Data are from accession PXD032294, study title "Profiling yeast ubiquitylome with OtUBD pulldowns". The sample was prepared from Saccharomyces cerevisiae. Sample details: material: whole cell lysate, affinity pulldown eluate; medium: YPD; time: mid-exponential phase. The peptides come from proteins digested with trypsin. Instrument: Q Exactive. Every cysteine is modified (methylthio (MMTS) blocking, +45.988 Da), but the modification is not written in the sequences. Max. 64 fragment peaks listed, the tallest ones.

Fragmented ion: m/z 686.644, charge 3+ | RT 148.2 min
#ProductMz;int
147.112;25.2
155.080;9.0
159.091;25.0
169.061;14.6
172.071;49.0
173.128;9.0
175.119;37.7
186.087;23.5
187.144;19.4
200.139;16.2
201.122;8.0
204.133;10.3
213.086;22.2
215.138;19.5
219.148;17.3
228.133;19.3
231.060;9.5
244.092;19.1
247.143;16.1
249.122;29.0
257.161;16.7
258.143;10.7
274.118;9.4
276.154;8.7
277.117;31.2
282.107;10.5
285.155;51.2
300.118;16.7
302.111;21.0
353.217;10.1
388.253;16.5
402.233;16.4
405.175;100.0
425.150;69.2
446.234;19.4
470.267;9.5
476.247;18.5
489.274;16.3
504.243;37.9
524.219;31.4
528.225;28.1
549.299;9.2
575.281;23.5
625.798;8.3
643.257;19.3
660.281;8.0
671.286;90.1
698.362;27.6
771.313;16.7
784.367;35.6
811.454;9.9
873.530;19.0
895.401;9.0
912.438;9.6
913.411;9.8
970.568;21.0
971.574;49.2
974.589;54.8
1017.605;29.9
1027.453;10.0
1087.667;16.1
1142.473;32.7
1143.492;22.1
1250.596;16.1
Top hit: FEQVPDSLDDQIFVCEK
Confidence in the match: 99%
Other contenders: -
Modified residues: only the fixed ones | Explained intensity: 41% | Bond coverage: 11 of 16 | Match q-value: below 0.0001 | From protein: 26S proteasome regulatory subunit RPN6 (RPN6, Q12377) | Protein positions: 104-120 | Taxon: Saccharomyces cerevisiae | Measured neutral mass: 2056.910 Da
Fragment assignments:
- y_1, 147.112
- a_2, 249.122
- y_2-H2O, 258.143
- y_2, 276.154
- b_2, 277.117
- internal PDS-H2O, 282.107
- internal PDS, 300.118
- b_3, 405.175
- y_3, 425.150
- a_4, 476.247
- b_4, 504.243
- y_4, 524.219
- internal PDSLD, 528.225
- internal PDSLDD, 643.257
- y_5, 671.286
- y_6, 784.367
- y_7-NH3, 895.401
- y_8, 1027.453
- y_9, 1142.473